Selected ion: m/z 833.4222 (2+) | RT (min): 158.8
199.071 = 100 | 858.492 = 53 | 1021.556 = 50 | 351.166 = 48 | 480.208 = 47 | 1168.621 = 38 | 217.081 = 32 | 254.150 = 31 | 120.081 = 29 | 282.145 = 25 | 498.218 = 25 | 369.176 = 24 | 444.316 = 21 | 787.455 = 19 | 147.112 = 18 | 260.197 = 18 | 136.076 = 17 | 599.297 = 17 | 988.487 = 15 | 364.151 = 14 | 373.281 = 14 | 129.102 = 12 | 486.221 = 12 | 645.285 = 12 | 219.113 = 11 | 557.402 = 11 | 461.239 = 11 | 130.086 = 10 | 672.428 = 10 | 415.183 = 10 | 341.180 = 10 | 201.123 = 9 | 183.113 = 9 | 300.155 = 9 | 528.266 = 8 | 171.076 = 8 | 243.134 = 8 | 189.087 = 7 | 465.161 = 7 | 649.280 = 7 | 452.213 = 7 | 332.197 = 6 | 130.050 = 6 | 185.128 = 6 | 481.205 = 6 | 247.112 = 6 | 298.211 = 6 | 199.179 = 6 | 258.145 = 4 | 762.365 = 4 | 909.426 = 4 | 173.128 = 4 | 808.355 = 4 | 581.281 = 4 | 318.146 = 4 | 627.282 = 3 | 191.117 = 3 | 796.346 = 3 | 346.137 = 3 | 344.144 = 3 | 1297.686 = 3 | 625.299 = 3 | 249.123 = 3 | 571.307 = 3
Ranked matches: {"[-17.0265]-QGISEFYADDIALLK": "secure, 99%"}
Mass error: +0.1 ppm | Share of listed intensity explained: 82% | Order taken from the database: Q1-I3
Peaks accounted for:
y1 +K 147.112
y2 +L 260.197
y3 +L 373.281
y4 +A 444.316
y5 +I 557.402
y6 +D 672.428
y7 +D 787.455
y8 +A 858.492
y9 +Y 1021.556
y10 +F 1168.621
b3 +[-17.0265]-QGI 282.145
b4 +S 369.176
b5 +E 498.218
b6 +F 645.285
b7 +Y 808.355
y1-H2O 129.102
y1-NH3 130.086
b4-H2O 351.166
b5-H2O 480.208
b6-H2O 627.282
a3 254.150
a4 341.180
internal IS-CO 173.128
internal IS-H2O 183.113
internal IA 185.128
internal SE-CO 189.087
internal SE-H2O 199.071
internal IS 201.123
internal SE 217.081
internal GIS 258.145
internal IAL 298.211
internal DIA 300.155
internal DDI 344.144
internal SEF-H2O 346.137
internal SEF 364.151
internal ADDI 415.183
internal YADD 465.161
immonium F 120.081
immonium Y 136.076

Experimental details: Proteins were subjected to digestion with trypsin. Mass spectrometer: Q Exactive Plus.